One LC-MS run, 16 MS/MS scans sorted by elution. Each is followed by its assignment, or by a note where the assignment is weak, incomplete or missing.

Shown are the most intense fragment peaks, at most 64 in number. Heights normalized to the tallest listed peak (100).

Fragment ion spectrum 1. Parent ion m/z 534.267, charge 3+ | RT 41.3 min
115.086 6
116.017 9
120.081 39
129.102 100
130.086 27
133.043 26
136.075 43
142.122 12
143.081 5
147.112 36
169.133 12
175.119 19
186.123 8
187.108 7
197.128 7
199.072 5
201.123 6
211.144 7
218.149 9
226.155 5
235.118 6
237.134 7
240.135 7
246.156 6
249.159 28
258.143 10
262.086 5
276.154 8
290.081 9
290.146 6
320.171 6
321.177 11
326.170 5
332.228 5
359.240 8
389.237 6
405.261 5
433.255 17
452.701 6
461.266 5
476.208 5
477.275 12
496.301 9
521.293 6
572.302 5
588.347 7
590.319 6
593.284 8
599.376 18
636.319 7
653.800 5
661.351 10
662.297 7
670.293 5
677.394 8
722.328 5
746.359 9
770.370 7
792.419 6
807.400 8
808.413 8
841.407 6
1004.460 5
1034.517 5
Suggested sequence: KPVEE(+14.02)YANC(+57.02)HLAR 0.20; alternatively KPVE(+14.02)EYANC(+57.02)HLAR 0.20
The doubt is over which residue is modified.
Fragment annotation under the best match:
133.04  imm C(cam)
136.08  imm Y
175.12  y1+
226.16  b2+
246.16  y2+
359.24  y3+
496.30  y4+
770.37  y6+
841.41  y7+
1004.46  y8+

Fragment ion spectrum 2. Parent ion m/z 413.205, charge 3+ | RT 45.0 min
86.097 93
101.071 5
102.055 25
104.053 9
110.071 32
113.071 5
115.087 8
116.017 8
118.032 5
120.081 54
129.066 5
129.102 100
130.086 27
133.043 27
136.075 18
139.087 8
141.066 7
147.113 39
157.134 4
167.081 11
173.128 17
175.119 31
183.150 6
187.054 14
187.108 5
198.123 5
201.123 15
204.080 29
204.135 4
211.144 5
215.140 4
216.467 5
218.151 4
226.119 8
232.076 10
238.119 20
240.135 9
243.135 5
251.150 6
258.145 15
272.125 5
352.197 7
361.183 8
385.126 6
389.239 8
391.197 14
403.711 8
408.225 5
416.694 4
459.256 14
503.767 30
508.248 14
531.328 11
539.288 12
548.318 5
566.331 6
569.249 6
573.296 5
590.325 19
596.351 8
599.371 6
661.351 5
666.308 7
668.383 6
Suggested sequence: C(+57.02)ASLQK(+42.01)FGER 0.35; alternatively C(+57.02)ASIQK(+42.01)FGER 0.35
Mass alone cannot separate the I and L versions.
Fragment annotation under the best match:
86.10  imm L/I
101.07  imm Q
102.06  imm E
120.08  imm F
133.04  a1+
175.12  y1+
204.08  a2+
232.08  b2+
361.18  y3+
403.71  y6++
503.77  y8++
508.25  y4+
539.29  y9++

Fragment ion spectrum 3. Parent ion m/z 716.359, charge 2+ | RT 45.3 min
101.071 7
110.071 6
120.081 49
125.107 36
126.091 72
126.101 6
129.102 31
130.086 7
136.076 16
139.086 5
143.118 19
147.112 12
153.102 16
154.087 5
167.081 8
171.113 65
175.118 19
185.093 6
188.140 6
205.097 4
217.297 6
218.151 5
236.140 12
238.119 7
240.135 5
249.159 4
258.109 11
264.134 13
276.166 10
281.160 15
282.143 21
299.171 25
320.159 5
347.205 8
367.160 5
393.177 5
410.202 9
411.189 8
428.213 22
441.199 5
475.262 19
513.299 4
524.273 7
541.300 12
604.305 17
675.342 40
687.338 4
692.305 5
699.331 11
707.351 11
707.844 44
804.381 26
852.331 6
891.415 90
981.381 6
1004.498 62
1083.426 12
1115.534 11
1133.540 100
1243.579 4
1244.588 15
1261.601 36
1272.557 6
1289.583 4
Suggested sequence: (+42.01)-KQELSEAEQATR 0.90
Theoretical neutral mass: 1430.7001 Da
Fragment annotation:
101.07  imm Q
143.12  a1+
171.11  b1+
175.12  y1+
258.11  int(QE)
276.17  y2+
281.16  b2-H2O+
282.14  b2-NH3+
299.17  b2+
347.21  y3+
410.20  b3-H2O+
411.19  b3-NH3+
428.21  b3+
475.26  y4+
513.30  a4+
524.27  b4-NH3+
541.30  b4+
604.31  y5+
675.34  y6+
707.35  prec-H2O++
707.84  prec-NH3++
804.38  y7+
891.42  y8+
1004.50  y9+
1115.53  y10-H2O+
1133.54  y10+
1243.58  y11-H2O+
1261.60  y11+

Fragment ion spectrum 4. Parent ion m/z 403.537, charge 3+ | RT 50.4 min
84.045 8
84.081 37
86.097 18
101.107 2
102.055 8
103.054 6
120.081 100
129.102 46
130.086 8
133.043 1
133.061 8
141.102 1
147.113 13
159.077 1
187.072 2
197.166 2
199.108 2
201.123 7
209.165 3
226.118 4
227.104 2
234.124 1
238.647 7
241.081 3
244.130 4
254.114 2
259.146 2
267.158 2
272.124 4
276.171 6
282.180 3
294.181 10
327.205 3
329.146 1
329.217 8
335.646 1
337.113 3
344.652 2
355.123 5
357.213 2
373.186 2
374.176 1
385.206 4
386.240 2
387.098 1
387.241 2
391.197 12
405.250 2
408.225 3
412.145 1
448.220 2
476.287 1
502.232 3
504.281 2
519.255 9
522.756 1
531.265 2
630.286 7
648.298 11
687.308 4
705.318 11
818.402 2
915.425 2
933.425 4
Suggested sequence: FKDLGEE(-18.01)NFK 0.80; alternatively FKDLGE(-18.01)ENFK 0.10
The doubt is over which residue is modified.
Fragment annotation under the best match:
84.05  imm E-H2O
84.08  imm K-NH3
86.10  imm L/I
101.11  imm K
102.06  imm E
120.08  imm F
129.10  y1-H2O+
130.09  y1-NH3+
147.11  y1+
159.08  int(GE-CO)
187.07  int(GE)
241.08  int(EE(-18.01))
244.13  b4-NH3++
259.15  b2-NH3+
276.17  b2+
294.18  y2+
337.11  int(EE(-18.01)N-H2O)
344.65  y6-NH3++
355.12  int(EE(-18.01)N)
357.21  int(KDL)
373.19  b3-H2O+
391.20  b3+
408.23  y3+
412.15  int(GEE(-18.01)N)
476.29  a4+
502.23  y4-NH3+
504.28  b4+
519.26  y4+
522.76  y9-NH3++
531.27  y9++
630.29  y5-H2O+
648.30  y5+
687.31  y6-H2O+
705.32  y6+
818.40  y7+
915.43  b8+
933.43  y8+

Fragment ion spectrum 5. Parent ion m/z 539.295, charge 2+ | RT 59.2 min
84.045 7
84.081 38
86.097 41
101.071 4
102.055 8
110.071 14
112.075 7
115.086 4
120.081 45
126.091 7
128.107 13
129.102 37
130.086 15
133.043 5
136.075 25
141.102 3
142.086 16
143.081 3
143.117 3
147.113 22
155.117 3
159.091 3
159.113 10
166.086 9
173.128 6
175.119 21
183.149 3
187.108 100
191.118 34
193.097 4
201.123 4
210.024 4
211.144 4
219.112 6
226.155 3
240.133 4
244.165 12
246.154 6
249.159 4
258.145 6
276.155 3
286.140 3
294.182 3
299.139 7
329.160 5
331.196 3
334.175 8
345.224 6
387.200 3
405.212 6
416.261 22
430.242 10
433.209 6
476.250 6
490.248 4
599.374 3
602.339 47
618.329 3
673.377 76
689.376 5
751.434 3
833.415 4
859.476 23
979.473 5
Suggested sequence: AFK(+58.01)AWAVAR 0.75
Fragment annotation:
120.08  imm F
159.09  imm W
175.12  y1+
191.12  a2+
219.11  b2+
246.15  y2+
329.16  int(AWA)
345.22  y3+
387.20  b3-H2O+
405.21  b3+
416.26  y4+
430.24  y7++
476.25  b4+
602.34  y5+
673.38  y6+
859.48  y7+

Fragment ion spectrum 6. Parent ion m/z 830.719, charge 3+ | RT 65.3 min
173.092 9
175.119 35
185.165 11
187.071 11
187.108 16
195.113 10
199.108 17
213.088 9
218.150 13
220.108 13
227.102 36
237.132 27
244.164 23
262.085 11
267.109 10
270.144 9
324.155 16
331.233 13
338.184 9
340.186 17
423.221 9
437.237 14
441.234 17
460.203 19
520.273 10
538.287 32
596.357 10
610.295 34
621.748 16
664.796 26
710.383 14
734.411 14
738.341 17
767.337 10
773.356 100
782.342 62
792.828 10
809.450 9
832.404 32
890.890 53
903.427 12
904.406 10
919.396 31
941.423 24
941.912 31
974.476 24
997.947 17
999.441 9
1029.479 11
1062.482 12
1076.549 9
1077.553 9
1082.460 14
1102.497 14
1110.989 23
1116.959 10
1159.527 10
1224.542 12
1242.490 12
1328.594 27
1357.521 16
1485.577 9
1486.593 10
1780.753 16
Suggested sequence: TAPPELTPVVQDC(+57.02)YHGDGQSYR 0.99
Theoretical neutral mass: 2489.1281 Da
Fragment annotation:
173.09  b2+
175.12  y1+
270.14  b3+
324.16  int(PPE)
338.18  y2+
340.19  int(PEL)
437.24  int(PPEL)
441.23  int(PELT)
460.20  y8++
538.29  int(PPELT)
610.30  y5+
621.75  y10++
710.38  b7+
773.36  y20+++
782.34  y7+
792.83  y13++
890.89  y15++
919.40  y8+
941.42  y16++
997.95  y17++
1062.48  y18++
1082.46  y9+
1102.50  y19-NH3++
1110.99  y19++
1159.53  y20++
1242.49  y10+
1357.52  y11+
1485.58  y12+
1780.75  y15+

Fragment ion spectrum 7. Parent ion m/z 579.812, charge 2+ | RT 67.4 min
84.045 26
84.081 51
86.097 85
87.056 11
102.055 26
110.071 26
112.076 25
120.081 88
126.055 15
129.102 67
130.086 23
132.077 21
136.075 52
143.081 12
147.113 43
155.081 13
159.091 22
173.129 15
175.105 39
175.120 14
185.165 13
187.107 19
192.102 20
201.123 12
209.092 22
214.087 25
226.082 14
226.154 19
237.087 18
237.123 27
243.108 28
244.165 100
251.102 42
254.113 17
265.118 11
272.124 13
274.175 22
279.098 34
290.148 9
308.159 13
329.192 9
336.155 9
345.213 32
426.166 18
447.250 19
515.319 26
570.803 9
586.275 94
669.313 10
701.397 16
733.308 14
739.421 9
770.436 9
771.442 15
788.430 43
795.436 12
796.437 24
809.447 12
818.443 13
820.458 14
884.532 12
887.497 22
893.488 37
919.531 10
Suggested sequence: (+42.01)-QTVSWAVTPK 0.85
Theoretical neutral mass: 1157.6081 Da
Fragment annotation:
84.05  imm Q-NH3
84.08  imm K-NH3
129.10  y1-H2O+
130.09  y1-NH3+
143.08  a1+
147.11  y1+
159.09  imm W
226.15  y2-H2O+
244.17  y2+
254.11  b2-H2O+
272.12  b2+
345.21  y3+
515.32  y5+
570.80  prec-H2O++
701.40  y6+
788.43  y7+
887.50  y8+

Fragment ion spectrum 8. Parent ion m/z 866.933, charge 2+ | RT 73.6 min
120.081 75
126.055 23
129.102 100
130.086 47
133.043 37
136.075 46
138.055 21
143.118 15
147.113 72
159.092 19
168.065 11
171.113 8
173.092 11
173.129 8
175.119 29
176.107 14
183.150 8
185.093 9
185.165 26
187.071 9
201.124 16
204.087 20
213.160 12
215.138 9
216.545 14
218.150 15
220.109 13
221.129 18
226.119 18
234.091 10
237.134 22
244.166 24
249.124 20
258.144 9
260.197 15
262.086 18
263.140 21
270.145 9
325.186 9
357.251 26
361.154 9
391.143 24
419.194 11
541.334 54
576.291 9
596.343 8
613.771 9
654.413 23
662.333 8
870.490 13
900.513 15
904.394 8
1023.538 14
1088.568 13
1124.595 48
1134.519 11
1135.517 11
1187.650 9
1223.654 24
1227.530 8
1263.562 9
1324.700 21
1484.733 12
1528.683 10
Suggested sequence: FTC(+57.02)TVTH(+15.99)TDLPSPLK 0.90
Theoretical neutral mass: 1731.8502 Da
Fragment annotation:
120.08  imm F
129.10  y1-H2O+
130.09  y1-NH3+
133.04  imm C(cam)
147.11  y1+
221.13  a2+
249.12  b2+
260.20  y2+
357.25  y3+
361.15  int(C(+57.02)TV)
391.14  b3-H2O+
541.33  y5+
654.41  y6+
870.49  y8+
1023.54  y9+
1124.60  y10+
1223.65  y11+
1324.70  y12+
1484.73  y13+

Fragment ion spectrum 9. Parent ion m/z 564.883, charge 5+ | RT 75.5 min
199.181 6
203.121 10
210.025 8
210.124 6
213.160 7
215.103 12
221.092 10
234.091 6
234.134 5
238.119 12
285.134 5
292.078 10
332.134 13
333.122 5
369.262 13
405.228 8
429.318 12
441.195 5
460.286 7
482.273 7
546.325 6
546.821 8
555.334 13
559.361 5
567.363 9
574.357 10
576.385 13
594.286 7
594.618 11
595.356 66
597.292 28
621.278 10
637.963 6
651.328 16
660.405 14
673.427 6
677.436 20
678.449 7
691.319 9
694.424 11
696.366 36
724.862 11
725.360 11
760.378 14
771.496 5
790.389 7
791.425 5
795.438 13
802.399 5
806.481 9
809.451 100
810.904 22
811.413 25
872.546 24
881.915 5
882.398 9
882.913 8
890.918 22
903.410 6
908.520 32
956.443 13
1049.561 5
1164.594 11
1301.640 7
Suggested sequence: LVRPEVDVMC(+57.02)TAFHDNEETFLK(+42.01)K 0.30
Fragment annotation:
213.16  b2+
333.12  int(C(+57.02)TA)
369.26  b3+
405.23  b7++
441.20  int(PEVD)
482.27  int(VRPE)
559.36  y4-H2O+
567.36  a5+
595.36  b5+
660.41  y5-H2O+
694.42  b6+
725.36  y11++
802.40  y13-H2O++
809.45  b7+
882.40  y14-H2O++
908.52  b8+

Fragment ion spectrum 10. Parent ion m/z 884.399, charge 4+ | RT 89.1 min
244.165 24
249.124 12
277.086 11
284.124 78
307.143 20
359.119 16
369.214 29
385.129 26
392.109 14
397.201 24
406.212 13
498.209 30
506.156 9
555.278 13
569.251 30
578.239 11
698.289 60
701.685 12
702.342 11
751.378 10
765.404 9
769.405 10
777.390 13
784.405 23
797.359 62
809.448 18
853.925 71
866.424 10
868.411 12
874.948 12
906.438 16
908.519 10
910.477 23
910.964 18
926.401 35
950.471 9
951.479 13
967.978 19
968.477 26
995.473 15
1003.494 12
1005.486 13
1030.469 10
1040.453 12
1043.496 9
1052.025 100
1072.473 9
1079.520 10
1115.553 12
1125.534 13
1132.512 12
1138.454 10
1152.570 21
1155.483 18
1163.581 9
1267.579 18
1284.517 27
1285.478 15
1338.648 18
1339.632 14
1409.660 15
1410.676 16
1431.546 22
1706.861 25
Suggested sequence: SHC(+57.02)IAEVENDEM(+15.99)PADLPSLAADFVESK(+42.01)DVC(+57.02)K 0.60
Fragment annotation:
284.12  int(PAD)
307.14  y2+
359.12  int(END)
369.21  int(PSLA)
385.13  b3+
392.11  int(DEM(+15.99))
406.21  y3+
498.21  b4+
506.16  int(NDEM(+15.99))
555.28  int(PSLAAD)
569.25  b5+
578.24  b10++
698.29  b6+
797.36  b7+
910.96  y16++
926.40  b8+
968.48  y17++
995.47  y18-NH3++
1040.45  b9+
1043.50  y19-H2O++
1138.45  b10-NH3+
1155.48  b10+
1284.52  b11+
1339.63  y11+
1410.68  y12+
1431.55  b12+

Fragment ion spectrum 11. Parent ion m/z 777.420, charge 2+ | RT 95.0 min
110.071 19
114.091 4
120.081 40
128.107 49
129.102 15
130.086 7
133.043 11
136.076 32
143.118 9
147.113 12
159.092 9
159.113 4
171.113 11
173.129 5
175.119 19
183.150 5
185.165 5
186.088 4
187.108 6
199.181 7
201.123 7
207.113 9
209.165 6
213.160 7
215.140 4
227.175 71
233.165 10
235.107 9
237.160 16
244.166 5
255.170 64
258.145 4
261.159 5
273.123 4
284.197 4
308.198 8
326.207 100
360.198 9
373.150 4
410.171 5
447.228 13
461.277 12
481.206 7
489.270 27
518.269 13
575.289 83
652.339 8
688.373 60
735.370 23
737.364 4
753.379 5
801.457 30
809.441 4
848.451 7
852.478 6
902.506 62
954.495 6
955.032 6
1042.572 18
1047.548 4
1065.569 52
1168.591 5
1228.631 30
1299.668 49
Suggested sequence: (+42.01)-LVAYYTLIGASGQR 0.70
Fragment annotation:
128.11  a1+
136.08  imm Y
143.12  int(VA-CO)
171.11  int(VA)
175.12  y1+
186.09  int(GQ)
207.11  int(AY-CO)
215.14  int(TL)
227.18  a2+
235.11  int(AY)
237.16  b2-H2O+
255.17  b2+
284.20  int(LIG)
308.20  b3-H2O+
326.21  b3+
360.20  y3+
447.23  y4+
461.28  a4+
489.27  b4+
518.27  y5+
575.29  y6+
652.34  b5+
688.37  y7+
735.37  b6-H2O+
753.38  b6+
801.46  y8+
848.45  b7-H2O+
902.51  y9+
1047.55  y10-H2O+
1065.57  y10+
1228.63  y11+
1299.67  y12+

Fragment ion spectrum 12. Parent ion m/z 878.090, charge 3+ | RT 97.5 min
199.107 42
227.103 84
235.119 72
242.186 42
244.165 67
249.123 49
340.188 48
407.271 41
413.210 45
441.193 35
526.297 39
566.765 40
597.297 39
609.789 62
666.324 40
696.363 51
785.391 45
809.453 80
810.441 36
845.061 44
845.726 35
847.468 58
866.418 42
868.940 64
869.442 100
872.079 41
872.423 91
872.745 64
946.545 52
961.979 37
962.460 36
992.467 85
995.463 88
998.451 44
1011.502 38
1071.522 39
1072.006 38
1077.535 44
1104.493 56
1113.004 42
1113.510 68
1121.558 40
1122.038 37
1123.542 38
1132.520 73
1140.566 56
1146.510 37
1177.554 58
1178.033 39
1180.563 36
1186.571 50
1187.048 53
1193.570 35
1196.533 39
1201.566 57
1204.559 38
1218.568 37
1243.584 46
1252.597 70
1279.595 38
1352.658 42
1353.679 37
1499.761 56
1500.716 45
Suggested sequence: LVRPEVDVMC(+57.02)T(-18.01)AFHDNEETFLK 0.35
Fragment annotation:
242.19  y2-H2O+
407.27  y3+
566.77  y9++
809.45  b7+
872.08  prec-H2O+++
872.42  prec-NH3+++
995.46  y8+
998.45  b17++
1104.49  b19-H2O++
1113.51  b19++
1132.52  y9+
1178.03  b20-H2O++
1187.05  b20++
1201.57  y20-H2O++
1243.58  b21++
1279.60  y10+
1353.68  b12+
1500.72  b13+

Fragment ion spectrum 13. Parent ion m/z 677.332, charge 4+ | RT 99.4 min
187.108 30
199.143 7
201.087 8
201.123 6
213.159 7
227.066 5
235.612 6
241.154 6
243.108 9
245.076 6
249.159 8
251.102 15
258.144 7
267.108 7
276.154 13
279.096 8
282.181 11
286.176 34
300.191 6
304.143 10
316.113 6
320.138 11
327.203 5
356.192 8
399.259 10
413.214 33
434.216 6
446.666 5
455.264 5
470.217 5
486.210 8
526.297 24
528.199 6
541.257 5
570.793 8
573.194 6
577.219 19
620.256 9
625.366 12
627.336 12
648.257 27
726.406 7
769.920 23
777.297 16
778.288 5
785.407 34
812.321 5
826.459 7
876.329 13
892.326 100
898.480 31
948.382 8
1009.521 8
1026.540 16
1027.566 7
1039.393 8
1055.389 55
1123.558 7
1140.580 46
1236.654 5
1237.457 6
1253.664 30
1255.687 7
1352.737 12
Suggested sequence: RM(+31.99)PC(+57.02)AEDYLSVVLNQLC(+57.02)VLHEK 0.90
Theoretical neutral mass: 2705.2975 Da
Fragment annotation:
187.11  int(SV)
199.14  int(VV)
201.09  int(AE)
201.12  int(LS)
213.16  int(VL)
227.07  int(ED-H2O)
243.11  int(NQ)
245.08  int(ED)
251.10  int(DY-CO)
258.14  y2-H2O+
267.11  int(HE)
276.15  y2+
279.10  int(DY)
282.18  int(LSV-H2O)
286.18  int(SVV)
300.19  int(LSV)
316.11  int(AED)
320.14  b2+
327.20  int(VLN)
356.19  int(LNQ)
399.26  int(LSVV)
413.21  y3+
446.67  b7++
526.30  y4+
528.20  b8++
570.79  y9++
573.19  int(PC(+57.02)AED)
577.22  b4+
625.37  y5+
627.34  y10++
648.26  b5+
726.41  y12++
769.92  y13++
777.30  b6+
826.46  y14++
892.33  b7+
898.48  y7+
1026.54  y8+
1055.39  b8+
1123.56  y9-NH3+
1140.58  y9+
1253.66  y10+
1352.74  y11+

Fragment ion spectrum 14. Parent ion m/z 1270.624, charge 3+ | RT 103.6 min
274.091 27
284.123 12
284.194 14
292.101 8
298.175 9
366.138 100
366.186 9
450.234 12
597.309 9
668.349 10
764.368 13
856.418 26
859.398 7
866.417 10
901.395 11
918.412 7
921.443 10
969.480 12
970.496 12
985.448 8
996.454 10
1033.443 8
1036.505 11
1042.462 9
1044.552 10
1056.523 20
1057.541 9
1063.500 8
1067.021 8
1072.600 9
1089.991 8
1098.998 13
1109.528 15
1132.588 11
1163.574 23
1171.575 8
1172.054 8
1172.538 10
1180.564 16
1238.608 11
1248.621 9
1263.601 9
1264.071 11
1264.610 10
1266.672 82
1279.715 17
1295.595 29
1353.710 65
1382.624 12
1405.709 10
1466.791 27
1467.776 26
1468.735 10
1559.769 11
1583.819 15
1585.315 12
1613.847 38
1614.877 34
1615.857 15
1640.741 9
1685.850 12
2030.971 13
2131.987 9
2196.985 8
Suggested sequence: FATTFYQHLADSKNDN(+0.98)DNIFLSPLSISTAFAMTK 0.40; alternatively FATTFYQHLADSKN(+0.98)DNDNIFLSPLSISTAFAMTK 0.35; alternatively FATTFYQHLADSKNDNDN(+0.98)IFLSPLSISTAFAMTK 0.10
The doubt is over which residue is modified.
Fragment annotation under the best match:
298.18  int(LSP)
450.23  y4+
597.31  y5+
668.35  y6+
856.42  y8+
859.40  b7+
985.45  b17++
996.45  b8+
1033.44  b18-H2O++
1042.46  b18++
1056.52  y10+
1089.99  b19-H2O++
1099.00  b19++
1109.53  b9+
1163.57  b10-NH3+
1172.54  b20++
1180.56  b10+
1263.60  b22-H2O++
1264.07  b22-NH3++
1264.61  prec-H2O+++
1266.67  y12+
1295.60  b11+
1353.71  y13+
1382.62  b12+
1466.79  y14+
1468.74  b26-H2O++
1613.85  y15+
2196.99  b19+

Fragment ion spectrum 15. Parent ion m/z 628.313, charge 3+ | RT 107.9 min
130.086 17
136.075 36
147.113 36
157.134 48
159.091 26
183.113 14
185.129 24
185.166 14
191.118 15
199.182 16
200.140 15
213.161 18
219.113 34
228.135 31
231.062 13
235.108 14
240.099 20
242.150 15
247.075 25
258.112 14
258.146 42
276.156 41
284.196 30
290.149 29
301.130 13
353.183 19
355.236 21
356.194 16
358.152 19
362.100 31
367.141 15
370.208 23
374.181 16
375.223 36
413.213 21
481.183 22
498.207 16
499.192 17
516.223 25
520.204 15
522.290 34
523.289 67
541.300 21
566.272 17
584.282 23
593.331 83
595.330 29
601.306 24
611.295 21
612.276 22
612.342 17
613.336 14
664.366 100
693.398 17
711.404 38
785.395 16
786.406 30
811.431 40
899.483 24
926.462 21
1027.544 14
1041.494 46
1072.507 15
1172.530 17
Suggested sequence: EQLK(+42.01)AVMDDFAAFVEK 0.90
Theoretical neutral mass: 1881.9183 Da
Fragment annotation:
130.09  y1-NH3+
147.11  y1+
191.12  int(FA-CO)
219.11  int(FA)
231.06  int(DD)
240.10  b2-H2O+
242.15  int(QL)
247.08  int(MD)
258.11  b2+
258.15  y2-H2O+
276.16  y2+
284.20  int(LK(+42.01))
290.15  int(FAA)
353.18  b3-H2O+
355.24  int(LK(+42.01)A)
362.10  int(MDD)
375.22  y3+
413.21  b7-NH3++
522.29  y4+
523.29  b4-H2O+
541.30  b4+
593.33  y5+
612.34  b5+
664.37  y6+
693.40  b6-H2O+
711.40  b6+
811.43  y7+
926.46  y8+
1041.49  y9+
1072.51  b9+
1172.53  y10+

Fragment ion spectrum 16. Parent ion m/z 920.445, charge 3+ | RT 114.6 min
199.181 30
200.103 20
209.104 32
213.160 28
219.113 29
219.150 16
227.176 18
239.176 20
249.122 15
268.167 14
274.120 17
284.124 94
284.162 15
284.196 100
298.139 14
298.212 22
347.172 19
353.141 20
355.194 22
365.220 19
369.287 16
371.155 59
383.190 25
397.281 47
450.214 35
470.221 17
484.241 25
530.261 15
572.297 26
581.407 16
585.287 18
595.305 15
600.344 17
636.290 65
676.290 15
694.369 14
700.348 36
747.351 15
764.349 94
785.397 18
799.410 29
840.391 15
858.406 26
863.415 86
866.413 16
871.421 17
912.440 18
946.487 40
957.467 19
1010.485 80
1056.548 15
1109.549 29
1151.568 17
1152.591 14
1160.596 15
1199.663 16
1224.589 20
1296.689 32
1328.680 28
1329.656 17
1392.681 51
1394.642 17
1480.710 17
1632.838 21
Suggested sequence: ESATITC(+57.02)LVTGFSPADVFVQWM(+15.99)QR 0.40
Fragment annotation:
284.12  int(PAD)
371.16  b4-H2O+
383.19  int(PADV)
450.21  y3+
484.24  b5-H2O+
530.26  int(PADVF)
572.30  y4-CH4SO+
585.29  b6-H2O+
636.29  y4+
700.35  y5-CH4SO+
764.35  y5+
858.41  b8-H2O+
863.42  y6+
946.49  y7-CH4SO+
957.47  b9-H2O+
1010.49  y7+
1109.55  y8+
1224.59  y9+
1328.68  y11-CH4SO+
1392.68  y11+

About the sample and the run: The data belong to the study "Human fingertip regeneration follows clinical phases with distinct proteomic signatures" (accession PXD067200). Sample species: Homo sapiens. Conditions of this sample: material: wound fluid; clinical group: fingertip amputation wound; treatment: silicone finger cap. The peptides result from digestion with trypsin. Instrument of acquisition: Q Exactive HF.